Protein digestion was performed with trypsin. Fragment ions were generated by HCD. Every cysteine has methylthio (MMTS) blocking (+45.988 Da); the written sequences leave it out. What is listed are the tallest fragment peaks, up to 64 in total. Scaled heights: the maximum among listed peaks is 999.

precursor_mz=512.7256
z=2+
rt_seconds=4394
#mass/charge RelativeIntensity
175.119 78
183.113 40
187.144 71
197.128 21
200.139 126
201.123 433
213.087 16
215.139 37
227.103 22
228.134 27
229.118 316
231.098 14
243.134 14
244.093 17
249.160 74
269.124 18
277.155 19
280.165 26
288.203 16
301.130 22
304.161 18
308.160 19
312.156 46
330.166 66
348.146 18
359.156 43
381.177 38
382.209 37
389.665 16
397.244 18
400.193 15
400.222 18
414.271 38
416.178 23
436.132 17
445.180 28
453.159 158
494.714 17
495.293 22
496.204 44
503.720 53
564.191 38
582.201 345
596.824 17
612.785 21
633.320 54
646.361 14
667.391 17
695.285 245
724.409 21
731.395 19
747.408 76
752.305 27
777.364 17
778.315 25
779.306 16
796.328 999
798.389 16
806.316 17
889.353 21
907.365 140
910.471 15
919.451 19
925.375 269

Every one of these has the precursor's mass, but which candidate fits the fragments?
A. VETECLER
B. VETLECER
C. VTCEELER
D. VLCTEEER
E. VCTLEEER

B, that is, VETLECER. b and y ions matched in the spectrum: 8 for A, 10 for B, 4 for C, 3 for D and 3 for E.

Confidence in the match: firm, 99%
Fragment matches: y1 +R (175.12), y2 +E (304.16), y3 +C (453.16), y4 +E (582.20), y5 +L (695.29), y5++ (348.15), y6 +T (796.33), y7 +E (925.38), b2 +VE (229.12), b3 +T (330.17), y3-NH3 (436.13), y4-H2O (564.19), y6-H2O (778.32), y6-NH3 (779.31), y6-H2O++ (389.67), y7-H2O (907.37), b3-H2O (312.16), a2 (201.12), prec-H2O++ (503.72), int. TL-CO (187.14), int. TL-H2O (197.13), int. ET-H2O (213.09), int. TL (215.14), int. ET (231.10), int. LE (243.13)